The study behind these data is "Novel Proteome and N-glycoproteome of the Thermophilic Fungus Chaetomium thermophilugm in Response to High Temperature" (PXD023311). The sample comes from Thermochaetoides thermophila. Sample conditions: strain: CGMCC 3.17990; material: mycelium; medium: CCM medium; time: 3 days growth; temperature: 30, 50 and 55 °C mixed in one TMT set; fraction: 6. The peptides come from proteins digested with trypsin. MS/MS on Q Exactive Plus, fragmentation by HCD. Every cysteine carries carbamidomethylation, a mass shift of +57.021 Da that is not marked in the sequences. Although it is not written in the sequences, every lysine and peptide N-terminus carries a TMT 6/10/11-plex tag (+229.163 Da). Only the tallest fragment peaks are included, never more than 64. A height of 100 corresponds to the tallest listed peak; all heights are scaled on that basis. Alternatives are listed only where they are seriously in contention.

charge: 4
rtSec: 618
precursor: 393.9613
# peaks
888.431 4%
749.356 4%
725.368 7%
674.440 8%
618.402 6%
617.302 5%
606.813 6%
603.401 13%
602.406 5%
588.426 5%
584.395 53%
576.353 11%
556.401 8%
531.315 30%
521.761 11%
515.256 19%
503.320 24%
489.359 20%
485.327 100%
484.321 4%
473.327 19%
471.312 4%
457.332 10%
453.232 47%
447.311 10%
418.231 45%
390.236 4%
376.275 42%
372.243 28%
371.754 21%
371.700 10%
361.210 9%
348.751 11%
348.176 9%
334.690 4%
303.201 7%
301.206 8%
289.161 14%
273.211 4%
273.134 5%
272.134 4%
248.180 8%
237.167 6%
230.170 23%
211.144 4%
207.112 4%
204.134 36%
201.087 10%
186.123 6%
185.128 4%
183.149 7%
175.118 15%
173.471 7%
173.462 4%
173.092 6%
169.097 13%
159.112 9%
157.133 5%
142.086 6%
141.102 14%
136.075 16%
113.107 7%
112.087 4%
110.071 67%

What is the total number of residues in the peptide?
It has 11 residues.

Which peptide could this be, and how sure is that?
MGLHYARPENR (confidence 99%)

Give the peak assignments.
{"110.07": "imm H", "453.23": "y(7) 2+", "418.23": "b(2)", "531.32": "b(3)", "503.32": "a(3)", "230.17": "cleaved tag", "515.26": "y(4)", "136.08": "imm Y", "175.12": "y(1)", "289.16": "y(2)", "521.76": "y(8) 2+", "371.70": "y(6) 2+", "348.18": "y(8) 3+", "361.21": "b(1)", "725.37": "y(6)-NH3", "606.81": "y(10) 2+", "112.09": "imm R-NH3", "272.13": "y(2)-NH3", "390.24": "a(2)", "334.69": "b(4) 2+", "888.43": "y(7)-NH3"}

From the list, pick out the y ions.
y1, y2, y4, y6, y7, y8 and y10.

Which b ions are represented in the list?
b1, b2, b3 and b4.

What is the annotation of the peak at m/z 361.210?
The identity of the m/z 361.210 peak is b(1): the first residue (M), charge 1+.

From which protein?
Raptor N-terminal CASPase-like domain-containing protein (CTHT_0014610, G0S1S2, Chaetomium thermophilum), residues 912 to 922.